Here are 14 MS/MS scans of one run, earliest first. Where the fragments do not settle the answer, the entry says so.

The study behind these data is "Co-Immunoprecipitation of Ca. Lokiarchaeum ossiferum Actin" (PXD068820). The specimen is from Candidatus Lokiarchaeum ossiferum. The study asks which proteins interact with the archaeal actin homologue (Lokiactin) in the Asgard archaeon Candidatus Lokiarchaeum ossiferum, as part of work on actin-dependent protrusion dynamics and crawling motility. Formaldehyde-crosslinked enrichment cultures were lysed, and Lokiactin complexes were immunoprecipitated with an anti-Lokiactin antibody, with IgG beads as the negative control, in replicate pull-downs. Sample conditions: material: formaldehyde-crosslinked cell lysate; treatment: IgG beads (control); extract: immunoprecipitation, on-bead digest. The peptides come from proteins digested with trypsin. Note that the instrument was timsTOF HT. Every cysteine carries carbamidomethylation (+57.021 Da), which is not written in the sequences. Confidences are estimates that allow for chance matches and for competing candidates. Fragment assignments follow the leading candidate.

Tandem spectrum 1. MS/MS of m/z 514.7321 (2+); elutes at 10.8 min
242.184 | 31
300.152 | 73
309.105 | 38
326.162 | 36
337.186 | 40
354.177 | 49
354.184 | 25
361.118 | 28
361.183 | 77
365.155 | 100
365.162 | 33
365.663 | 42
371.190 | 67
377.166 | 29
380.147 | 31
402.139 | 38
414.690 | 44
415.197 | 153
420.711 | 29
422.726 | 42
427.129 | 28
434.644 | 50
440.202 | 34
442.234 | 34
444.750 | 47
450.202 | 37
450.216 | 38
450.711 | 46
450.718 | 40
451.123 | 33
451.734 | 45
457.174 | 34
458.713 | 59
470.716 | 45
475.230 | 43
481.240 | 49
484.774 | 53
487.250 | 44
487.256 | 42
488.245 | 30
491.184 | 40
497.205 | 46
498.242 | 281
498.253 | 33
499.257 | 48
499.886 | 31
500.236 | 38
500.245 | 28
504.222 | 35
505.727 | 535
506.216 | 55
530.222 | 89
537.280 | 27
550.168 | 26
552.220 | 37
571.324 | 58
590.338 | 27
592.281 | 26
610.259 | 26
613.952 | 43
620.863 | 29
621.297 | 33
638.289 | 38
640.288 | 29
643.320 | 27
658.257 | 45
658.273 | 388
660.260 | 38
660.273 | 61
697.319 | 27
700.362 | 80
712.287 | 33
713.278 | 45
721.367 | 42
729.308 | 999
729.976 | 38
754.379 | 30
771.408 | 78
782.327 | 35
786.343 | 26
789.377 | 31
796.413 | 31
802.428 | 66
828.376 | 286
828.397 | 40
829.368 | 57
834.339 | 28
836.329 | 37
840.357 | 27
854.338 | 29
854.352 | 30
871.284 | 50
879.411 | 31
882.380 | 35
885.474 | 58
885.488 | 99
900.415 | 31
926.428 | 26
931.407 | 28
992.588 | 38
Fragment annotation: no assignments
Likeliest peptide: no confident match

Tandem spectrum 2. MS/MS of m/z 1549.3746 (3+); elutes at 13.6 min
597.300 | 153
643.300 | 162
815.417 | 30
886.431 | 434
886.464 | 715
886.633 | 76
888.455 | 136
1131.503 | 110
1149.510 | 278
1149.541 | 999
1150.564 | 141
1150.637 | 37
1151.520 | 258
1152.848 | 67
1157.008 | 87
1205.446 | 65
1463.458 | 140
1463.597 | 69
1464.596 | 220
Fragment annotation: no assignments
Likeliest peptide: no confident match

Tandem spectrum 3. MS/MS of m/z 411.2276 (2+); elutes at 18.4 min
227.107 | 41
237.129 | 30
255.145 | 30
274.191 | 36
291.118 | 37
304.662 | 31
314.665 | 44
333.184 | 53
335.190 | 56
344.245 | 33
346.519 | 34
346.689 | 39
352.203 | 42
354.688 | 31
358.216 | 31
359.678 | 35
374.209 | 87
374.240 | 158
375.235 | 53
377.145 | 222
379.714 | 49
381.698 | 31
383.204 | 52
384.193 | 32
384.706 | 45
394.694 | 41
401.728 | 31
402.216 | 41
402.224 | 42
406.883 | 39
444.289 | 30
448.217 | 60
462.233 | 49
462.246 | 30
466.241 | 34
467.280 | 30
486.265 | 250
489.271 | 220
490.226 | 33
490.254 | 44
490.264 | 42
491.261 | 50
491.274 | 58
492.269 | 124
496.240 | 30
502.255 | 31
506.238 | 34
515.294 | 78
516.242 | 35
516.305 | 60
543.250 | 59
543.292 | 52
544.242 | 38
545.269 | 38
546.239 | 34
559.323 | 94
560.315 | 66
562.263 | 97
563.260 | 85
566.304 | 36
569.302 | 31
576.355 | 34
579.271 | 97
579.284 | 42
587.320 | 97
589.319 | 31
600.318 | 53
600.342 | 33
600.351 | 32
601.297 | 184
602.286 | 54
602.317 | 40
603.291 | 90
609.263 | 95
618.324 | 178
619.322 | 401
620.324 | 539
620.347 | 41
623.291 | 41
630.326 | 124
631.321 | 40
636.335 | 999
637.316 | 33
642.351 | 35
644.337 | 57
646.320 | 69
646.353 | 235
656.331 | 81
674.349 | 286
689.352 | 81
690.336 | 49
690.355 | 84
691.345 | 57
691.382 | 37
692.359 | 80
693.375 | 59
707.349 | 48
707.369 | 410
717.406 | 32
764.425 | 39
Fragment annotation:
- 374.21: y6-NH3^2
- 374.24: y3
- 377.15: int FDN
- 402.22: precursor-H2O^2
- 448.22: b4
- 489.27: y4
- 490.23: int FDNL
- 544.24: b5-H2O
- 562.26: b5
- 618.32: y5-H2O
- 636.34: y5
- 764.43: y6
Likeliest peptide: GKFDNLK
Estimated probability: 70%

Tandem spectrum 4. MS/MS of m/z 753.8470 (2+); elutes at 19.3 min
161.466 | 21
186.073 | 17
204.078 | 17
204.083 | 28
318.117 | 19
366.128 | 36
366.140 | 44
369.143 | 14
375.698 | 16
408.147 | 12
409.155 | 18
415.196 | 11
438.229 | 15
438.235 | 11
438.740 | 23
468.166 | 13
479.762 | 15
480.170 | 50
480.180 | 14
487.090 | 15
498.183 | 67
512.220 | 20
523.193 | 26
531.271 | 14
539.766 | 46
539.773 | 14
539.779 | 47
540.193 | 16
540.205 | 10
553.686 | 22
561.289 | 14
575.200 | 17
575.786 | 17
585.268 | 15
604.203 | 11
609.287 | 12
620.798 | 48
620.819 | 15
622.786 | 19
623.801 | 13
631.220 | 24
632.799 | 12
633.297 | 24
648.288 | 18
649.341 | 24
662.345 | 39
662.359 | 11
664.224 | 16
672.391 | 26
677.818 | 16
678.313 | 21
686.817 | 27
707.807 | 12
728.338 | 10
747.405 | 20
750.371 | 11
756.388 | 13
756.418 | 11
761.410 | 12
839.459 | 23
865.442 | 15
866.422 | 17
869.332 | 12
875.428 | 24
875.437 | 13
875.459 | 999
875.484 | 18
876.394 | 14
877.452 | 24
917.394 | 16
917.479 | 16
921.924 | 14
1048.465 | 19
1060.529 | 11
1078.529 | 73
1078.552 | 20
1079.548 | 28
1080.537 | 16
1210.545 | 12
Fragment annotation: no assignments
Likeliest peptide: no reliable match

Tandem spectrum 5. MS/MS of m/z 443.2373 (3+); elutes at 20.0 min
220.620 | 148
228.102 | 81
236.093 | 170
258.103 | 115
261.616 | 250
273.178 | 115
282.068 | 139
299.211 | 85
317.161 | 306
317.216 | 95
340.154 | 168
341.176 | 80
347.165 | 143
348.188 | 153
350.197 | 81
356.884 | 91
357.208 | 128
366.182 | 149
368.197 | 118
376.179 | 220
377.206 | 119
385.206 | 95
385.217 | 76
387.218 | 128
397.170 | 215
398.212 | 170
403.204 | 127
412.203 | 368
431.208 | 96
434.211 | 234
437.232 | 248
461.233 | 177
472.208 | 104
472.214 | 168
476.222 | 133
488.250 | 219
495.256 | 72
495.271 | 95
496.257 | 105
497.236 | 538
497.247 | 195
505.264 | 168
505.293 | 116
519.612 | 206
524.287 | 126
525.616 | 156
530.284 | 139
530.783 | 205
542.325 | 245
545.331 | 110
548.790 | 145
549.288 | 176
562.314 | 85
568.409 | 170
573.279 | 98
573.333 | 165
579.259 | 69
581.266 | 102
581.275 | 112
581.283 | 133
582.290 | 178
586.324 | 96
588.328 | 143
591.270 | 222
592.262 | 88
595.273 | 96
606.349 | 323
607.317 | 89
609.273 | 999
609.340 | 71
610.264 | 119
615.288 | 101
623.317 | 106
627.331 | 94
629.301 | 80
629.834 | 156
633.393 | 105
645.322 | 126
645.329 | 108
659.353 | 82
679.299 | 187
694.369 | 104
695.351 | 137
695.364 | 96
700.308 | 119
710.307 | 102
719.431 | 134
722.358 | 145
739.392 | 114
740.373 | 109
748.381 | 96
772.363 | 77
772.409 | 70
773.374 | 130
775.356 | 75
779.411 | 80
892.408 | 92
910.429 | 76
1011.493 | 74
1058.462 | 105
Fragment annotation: no assignments
Likeliest peptide: no confident match

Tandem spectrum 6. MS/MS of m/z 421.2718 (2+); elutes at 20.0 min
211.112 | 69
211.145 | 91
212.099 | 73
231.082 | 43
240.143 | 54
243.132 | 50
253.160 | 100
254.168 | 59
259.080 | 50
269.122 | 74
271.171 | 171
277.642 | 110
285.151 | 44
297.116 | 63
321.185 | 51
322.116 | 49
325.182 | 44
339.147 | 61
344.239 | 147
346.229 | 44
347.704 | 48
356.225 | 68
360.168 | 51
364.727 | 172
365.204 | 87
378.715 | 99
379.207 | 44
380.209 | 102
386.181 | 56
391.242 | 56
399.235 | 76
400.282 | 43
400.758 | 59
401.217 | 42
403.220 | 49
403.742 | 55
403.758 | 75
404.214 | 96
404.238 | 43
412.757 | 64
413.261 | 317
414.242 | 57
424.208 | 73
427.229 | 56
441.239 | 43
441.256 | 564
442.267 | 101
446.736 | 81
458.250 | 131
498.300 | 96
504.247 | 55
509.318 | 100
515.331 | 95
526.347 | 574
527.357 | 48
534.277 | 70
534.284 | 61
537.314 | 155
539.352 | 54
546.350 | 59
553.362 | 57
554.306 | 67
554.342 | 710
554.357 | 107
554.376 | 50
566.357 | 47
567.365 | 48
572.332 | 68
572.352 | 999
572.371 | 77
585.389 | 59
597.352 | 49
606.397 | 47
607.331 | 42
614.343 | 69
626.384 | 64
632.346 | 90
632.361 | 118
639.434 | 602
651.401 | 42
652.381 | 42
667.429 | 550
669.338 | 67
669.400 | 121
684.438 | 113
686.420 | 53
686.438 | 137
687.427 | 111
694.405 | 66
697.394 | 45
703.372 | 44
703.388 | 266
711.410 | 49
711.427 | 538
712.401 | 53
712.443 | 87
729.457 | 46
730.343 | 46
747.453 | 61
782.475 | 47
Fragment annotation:
- 364.73: y6^2
- 412.76: precursor-NH3^2
- 413.26: a4
- 441.26: b4
- 498.30: y4-NH3
- 515.33: y4
- 526.35: a5
- 537.31: b5-NH3
- 554.34: b5
- 572.35: y5
- 639.43: a6
- 667.43: b6
- 711.43: y6-NH3
Likeliest peptide: LRGNIIR
Estimated probability: 90%
Theoretical neutral mass: 840.5294 Da | Share of listed intensity explained: 47% | Backbone bonds with an ion: 6 of 6 | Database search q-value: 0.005

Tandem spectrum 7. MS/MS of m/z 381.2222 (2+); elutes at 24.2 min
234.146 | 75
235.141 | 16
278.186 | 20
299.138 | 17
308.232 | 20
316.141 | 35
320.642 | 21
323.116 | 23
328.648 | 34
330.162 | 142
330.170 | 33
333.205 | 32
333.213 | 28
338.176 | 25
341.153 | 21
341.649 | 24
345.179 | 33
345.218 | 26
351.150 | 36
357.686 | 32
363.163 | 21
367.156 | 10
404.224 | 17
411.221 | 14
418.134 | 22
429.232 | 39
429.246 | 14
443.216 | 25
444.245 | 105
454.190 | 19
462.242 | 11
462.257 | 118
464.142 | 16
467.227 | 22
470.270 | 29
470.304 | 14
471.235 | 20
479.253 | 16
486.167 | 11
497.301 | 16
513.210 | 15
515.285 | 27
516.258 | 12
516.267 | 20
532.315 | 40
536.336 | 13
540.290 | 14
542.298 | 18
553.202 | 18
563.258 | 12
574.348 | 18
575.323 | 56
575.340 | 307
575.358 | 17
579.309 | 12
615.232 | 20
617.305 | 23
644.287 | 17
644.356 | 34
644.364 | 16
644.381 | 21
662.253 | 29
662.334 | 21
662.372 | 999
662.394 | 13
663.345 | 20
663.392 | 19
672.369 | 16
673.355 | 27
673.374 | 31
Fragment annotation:
- 234.15: y2
- 333.21: y3
- 411.22: b4-H2O
- 429.23: b4
- 444.25: y4-H2O
- 462.26: y4
- 575.34: y5
- 644.36: y6-H2O
- 662.37: y6
Likeliest peptide: VSIEVSK
Estimated probability: 90%
Theoretical neutral mass: 760.4331 Da | Share of listed intensity explained: 54% | Backbone bonds with an ion: 5 of 6 | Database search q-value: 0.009 | From protein: GTP-binding protein (NEF87_000693, A0ABY6HLM2)

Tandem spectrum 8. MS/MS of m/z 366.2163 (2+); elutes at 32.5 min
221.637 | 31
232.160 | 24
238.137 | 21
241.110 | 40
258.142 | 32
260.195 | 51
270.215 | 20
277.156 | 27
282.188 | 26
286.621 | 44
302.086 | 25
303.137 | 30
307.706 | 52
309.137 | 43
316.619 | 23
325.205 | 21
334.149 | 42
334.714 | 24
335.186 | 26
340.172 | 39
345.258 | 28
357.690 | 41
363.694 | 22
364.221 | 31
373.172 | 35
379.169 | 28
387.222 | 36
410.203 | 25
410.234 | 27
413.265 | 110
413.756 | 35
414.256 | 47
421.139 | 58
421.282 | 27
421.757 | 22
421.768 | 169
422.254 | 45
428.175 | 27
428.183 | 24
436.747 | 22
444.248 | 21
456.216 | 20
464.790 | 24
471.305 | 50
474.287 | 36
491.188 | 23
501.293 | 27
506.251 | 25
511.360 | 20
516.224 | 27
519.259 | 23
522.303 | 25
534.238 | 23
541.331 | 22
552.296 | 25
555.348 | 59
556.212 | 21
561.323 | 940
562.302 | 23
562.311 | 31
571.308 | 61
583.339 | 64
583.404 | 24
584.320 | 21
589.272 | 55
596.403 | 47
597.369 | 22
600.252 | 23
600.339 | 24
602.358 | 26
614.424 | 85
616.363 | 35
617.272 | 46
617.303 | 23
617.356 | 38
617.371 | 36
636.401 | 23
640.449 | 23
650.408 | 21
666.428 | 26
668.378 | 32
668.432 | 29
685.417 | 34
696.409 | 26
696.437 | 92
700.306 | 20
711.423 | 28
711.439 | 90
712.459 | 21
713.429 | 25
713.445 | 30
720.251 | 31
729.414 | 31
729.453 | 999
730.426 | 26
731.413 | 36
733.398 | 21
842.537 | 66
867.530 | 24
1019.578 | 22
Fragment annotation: no assignments
Likeliest peptide: no confident match

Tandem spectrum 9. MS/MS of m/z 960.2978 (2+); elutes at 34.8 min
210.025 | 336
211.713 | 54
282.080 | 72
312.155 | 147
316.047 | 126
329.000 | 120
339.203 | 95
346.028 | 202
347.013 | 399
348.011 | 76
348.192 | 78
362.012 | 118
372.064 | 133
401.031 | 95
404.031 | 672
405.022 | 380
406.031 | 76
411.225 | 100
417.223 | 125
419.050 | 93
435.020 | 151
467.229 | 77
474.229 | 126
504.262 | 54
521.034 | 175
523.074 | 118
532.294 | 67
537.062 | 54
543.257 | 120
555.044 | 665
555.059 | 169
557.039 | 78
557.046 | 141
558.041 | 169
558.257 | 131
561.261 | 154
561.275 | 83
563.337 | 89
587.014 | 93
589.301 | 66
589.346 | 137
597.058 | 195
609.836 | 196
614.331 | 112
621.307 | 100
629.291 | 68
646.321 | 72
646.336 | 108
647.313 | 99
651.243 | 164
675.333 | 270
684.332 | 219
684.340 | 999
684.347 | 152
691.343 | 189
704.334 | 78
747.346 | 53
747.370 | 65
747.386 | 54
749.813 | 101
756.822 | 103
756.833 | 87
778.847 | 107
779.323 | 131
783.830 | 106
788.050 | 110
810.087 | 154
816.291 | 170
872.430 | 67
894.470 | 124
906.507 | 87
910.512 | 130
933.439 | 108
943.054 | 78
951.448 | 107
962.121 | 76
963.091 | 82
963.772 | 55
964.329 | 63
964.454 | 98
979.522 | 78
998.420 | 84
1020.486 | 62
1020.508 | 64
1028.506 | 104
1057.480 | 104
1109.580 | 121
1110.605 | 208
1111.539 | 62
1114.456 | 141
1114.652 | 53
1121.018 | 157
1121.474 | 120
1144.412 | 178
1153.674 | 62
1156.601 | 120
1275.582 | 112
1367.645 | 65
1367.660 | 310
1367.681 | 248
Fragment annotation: no assignments
Likeliest peptide: no peptide assigned

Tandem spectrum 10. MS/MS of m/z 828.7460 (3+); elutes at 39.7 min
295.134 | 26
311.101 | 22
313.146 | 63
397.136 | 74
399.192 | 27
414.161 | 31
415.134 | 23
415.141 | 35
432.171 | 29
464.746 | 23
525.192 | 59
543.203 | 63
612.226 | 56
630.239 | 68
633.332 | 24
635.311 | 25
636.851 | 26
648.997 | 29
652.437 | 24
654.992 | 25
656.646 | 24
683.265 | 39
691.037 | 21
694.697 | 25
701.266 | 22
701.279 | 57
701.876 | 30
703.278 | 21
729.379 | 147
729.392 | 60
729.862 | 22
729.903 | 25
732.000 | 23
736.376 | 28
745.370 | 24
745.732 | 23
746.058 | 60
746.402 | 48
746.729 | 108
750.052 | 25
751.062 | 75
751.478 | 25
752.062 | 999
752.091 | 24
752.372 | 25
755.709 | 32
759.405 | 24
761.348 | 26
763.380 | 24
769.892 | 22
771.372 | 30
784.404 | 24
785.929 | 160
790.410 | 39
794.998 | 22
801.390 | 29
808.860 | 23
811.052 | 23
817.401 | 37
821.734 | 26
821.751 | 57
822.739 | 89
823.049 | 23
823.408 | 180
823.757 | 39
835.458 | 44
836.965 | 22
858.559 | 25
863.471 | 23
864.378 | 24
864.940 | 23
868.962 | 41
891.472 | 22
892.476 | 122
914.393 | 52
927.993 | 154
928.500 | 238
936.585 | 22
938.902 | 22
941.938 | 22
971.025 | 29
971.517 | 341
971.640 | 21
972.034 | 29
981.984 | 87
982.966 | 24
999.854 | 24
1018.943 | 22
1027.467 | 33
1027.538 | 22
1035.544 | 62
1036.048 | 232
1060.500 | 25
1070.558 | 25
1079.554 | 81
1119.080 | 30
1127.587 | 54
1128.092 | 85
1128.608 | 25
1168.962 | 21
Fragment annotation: no assignments
Likeliest peptide: no peptide assigned

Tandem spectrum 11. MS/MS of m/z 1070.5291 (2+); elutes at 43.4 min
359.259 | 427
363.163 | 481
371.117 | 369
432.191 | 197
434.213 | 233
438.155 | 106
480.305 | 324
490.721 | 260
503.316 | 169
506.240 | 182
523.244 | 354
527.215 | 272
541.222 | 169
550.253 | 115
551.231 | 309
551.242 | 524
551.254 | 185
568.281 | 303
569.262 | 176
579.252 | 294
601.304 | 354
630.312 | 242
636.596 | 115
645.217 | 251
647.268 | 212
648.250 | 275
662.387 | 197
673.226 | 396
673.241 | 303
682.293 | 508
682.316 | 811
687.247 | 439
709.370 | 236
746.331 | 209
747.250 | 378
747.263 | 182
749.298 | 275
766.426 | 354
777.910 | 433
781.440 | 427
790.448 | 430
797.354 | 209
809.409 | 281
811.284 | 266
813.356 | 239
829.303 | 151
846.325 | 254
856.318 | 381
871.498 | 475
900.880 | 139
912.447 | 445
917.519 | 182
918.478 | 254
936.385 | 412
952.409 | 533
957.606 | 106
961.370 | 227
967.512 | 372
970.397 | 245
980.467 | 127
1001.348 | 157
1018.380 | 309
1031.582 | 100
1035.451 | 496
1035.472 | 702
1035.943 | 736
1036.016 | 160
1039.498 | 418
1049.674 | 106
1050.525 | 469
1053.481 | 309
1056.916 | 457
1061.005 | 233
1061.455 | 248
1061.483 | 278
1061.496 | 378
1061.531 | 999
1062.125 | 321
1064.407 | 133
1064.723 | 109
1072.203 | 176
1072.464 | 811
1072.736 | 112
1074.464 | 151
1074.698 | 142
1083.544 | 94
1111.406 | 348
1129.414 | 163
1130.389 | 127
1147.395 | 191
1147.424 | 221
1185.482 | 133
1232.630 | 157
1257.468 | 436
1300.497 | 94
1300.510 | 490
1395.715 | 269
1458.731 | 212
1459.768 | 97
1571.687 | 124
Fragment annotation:
- 359.26: y3
- 438.16: b4-NH3
- 503.32: y5
- 550.25: b5-H2O
- 551.24: b5-NH3
- 568.28: b5
- 682.32: b6
- 918.48: y9
- 1031.58: y10
- 1061.53: precursor-H2O^2
- 1458.73: y14
Likeliest peptide: QPDNINPDSQLEQSAGSLVK
Estimated probability: 45%

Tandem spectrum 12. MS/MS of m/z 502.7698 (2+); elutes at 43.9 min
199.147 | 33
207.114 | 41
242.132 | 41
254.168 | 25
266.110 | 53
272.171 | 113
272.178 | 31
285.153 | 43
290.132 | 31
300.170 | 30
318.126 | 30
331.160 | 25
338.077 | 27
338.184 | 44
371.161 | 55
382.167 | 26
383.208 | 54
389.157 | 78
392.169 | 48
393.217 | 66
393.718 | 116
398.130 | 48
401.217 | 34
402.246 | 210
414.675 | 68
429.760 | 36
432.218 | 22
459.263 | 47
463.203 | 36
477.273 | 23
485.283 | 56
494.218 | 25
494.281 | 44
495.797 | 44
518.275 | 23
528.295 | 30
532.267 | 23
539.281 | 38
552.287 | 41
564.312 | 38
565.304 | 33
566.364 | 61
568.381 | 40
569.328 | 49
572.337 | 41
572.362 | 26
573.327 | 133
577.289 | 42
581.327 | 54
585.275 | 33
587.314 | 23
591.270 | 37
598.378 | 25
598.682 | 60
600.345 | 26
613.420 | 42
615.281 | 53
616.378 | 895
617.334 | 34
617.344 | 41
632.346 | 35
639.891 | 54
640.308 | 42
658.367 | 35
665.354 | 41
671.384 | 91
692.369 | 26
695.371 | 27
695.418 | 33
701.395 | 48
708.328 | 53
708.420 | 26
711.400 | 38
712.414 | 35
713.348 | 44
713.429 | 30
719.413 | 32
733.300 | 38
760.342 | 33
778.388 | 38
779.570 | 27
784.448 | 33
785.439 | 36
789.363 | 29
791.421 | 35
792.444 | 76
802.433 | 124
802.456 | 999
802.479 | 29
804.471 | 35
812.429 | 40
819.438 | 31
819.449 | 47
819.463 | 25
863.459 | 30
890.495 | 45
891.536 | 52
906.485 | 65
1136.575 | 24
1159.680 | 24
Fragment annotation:
- 272.18: int WL-CO
- 290.13: int MW-CO
- 300.17: int WL
- 318.13: int MW
- 371.16: b3-H2O
- 383.21: int WLT-H2O
- 389.16: b3
- 393.22: y7-NH3^2
- 401.22: int WLT
- 402.25: y4
- 485.28: y5-H2O
- 585.28: b5-H2O
- 598.38: y6-H2O
- 616.38: y6
- 784.45: y7-H2O
- 785.44: y7-NH3
- 802.46: y7
- 812.43: b8-H2O
Likeliest peptide: AMWLTVGAR
Estimated probability: 35%

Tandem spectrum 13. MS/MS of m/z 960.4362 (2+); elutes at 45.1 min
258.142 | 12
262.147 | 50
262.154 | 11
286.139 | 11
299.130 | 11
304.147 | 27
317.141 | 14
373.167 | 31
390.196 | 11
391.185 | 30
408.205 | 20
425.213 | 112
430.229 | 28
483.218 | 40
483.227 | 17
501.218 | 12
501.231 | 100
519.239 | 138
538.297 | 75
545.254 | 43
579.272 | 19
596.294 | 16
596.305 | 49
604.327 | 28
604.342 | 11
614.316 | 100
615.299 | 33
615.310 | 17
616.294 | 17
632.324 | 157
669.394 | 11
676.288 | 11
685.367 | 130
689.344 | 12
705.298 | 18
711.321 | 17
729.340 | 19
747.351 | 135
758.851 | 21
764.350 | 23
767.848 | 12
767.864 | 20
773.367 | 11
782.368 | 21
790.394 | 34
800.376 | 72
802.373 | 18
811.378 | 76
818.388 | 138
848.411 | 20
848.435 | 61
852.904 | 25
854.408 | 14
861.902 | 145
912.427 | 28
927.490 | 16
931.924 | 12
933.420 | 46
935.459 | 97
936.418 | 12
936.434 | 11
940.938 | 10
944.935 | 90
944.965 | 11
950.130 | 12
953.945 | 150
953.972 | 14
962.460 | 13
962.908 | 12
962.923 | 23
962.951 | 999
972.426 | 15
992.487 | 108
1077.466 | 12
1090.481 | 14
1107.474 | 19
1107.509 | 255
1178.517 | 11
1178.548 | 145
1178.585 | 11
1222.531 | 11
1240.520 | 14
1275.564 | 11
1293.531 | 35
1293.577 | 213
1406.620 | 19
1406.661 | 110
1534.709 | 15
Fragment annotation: no assignments
Likeliest peptide: no peptide assigned

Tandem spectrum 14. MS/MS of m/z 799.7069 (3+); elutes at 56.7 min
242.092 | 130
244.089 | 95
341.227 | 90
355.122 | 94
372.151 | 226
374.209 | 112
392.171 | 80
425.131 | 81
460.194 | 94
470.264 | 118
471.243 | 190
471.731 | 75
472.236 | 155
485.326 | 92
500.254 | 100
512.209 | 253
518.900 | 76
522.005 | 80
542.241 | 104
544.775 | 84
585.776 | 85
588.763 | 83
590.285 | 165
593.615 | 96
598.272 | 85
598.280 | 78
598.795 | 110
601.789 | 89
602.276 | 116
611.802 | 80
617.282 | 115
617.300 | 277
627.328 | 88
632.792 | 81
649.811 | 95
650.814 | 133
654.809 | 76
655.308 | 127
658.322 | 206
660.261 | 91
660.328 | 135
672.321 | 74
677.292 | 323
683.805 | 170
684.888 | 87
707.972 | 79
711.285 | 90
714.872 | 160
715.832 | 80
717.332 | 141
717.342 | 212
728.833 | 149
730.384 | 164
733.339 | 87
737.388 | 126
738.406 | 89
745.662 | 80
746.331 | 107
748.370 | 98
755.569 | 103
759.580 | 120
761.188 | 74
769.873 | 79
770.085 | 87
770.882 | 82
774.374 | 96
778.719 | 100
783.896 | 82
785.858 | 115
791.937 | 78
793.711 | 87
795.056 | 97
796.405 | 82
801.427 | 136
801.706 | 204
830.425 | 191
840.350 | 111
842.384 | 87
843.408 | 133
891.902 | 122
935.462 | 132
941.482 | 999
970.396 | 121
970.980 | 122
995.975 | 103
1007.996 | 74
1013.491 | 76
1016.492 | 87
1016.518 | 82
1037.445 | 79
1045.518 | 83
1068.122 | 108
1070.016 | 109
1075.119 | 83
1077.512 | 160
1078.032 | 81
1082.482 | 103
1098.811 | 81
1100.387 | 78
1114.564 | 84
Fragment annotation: no assignments
Likeliest peptide: no reliable match